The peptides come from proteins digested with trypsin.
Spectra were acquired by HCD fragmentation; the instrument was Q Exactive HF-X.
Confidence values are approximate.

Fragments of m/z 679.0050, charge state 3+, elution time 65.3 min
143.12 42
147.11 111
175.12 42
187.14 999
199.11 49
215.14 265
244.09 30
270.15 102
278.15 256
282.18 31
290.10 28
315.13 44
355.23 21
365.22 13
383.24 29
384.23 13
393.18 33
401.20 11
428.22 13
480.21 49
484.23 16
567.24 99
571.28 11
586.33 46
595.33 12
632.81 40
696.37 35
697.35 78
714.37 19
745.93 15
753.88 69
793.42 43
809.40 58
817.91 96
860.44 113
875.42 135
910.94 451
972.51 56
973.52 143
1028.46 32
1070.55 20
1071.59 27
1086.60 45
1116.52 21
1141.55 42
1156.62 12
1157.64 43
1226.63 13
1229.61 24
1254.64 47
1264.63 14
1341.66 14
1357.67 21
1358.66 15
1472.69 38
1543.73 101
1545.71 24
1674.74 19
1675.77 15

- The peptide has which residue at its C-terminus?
  Lysine (K).

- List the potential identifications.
  TLADQLEGREELLSSDMK
Chance of being right: 0.99
Competing matches: none

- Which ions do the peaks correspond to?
  y1+ at 147.11; y2+ at 278.15; y3+ at 393.18; y4+ at 480.21; y5+ at 567.24; y7+ at 793.42; y11+ at 1264.63; y11++ at 632.81; y13++ at 753.88; y14++ at 817.91; y15++ at 875.42; y16++ at 910.94; b2+ at 215.14; b4+ at 401.20; y14-NH3++ at 809.40; a2+ at 187.14; DQ internal at 244.09; SSD internal at 290.10; ADQ internal at 315.13; LADQ internal at 428.22
Another precursor seems to contribute: TPAILYTYSGLR/2 at m/z 677.87, with y1+ at 175.12; b2+ at 199.11; b3+ at 270.15; y5+ at 595.33; y6+ at 696.37; y8+ at 972.51